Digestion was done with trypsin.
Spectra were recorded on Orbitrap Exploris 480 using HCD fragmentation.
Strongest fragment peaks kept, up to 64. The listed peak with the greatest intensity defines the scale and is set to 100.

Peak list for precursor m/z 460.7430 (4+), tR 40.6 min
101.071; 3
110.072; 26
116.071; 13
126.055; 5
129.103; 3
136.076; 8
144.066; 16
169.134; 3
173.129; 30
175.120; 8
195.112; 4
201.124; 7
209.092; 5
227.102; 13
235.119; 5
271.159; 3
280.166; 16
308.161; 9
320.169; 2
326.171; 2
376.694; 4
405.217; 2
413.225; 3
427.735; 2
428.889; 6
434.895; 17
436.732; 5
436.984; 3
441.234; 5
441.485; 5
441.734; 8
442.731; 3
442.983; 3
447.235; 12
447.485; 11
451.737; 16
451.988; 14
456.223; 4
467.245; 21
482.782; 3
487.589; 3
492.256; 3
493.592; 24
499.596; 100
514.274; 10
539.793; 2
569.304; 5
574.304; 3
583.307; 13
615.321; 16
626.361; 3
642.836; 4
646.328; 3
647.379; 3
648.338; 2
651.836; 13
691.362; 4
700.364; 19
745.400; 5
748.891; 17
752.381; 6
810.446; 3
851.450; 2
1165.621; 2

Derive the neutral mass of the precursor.
The value is 1838.943 Da, the product of (m/z − 1.00728) and 4.

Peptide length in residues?
The peptide is 16 residues long.

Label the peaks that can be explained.
499.596 y13+++ | 173.129 internal TV-CO | 110.072 imm H | 467.245 y12+++ | 700.364 y12++ | 434.895 y11+++ | 748.891 y13++ | 144.066 b1 | 615.321 y5 | 227.102 b2-H2O | 651.836 y11++ | 116.071 a1 | 583.307 y10++ | 514.274 y4 | 308.161 y5++ | 175.120 y1 | 201.124 internal TV | 752.381 y6 | 441.234 b4 | 235.119 internal PH | 691.362 y12-H2O++ | 376.694 y6++ | 195.112 internal PP | 642.836 y11-H2O++ | 646.328 internal PPHSVQ | 574.304 y10-H2O++ | 413.225 y3 | 101.071 imm Q | 539.793 y9++ | 851.450 y7 | 326.171 b3-H2O

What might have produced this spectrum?
(ac)-TTVPPHSVQVHTTTHR
Probability correct: 0.99

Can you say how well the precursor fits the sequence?
The calculated value is m/z 460.7420, and the resulting error is +2.3 ppm.

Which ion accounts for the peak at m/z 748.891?
Peak at m/z 748.891, assigned y13++: the last 13 residues (PPHSVQVHTTTHR), charge 2+.

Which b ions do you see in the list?
b1 and b4.

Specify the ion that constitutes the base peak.
At m/z 499.596: y13+++, corresponding to the last 13 residues (PPHSVQVHTTTHR), charge 3+.